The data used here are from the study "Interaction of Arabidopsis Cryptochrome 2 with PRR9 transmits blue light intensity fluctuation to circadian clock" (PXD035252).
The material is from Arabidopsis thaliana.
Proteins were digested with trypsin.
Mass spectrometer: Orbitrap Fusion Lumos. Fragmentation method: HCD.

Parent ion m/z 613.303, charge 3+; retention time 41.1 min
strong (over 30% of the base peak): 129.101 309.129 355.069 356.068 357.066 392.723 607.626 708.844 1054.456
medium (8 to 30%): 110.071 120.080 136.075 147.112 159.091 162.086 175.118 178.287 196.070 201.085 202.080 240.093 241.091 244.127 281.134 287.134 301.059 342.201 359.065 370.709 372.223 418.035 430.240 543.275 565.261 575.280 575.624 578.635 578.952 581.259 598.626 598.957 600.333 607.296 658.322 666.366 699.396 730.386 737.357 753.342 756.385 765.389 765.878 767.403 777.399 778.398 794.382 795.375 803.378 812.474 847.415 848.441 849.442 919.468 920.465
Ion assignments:
110.07 imm. H
159.09 imm. W
175.12 y1
281.13 a2
309.13 b2
342.20 y6^2
392.72 y7^2
430.24 y4
543.28 y9^2
607.30 prec-H2O^3
607.63 prec-NH3^3
658.32 y11^2
666.37 y6-NH3
708.84 y12^2
753.34 b6
756.39 y13-H2O^2
765.39 y13^2
767.40 y7-NH3
1054.46 b8
Match: [+57.0215]-NHITTEWDTPRPSAR
Match confidence: 40%
Other possibilities: NH[+57.0215]ITTEWDTPRPSAR 30%
The fragments leave the site open.
Precursor neutral mass: 1836.887 Da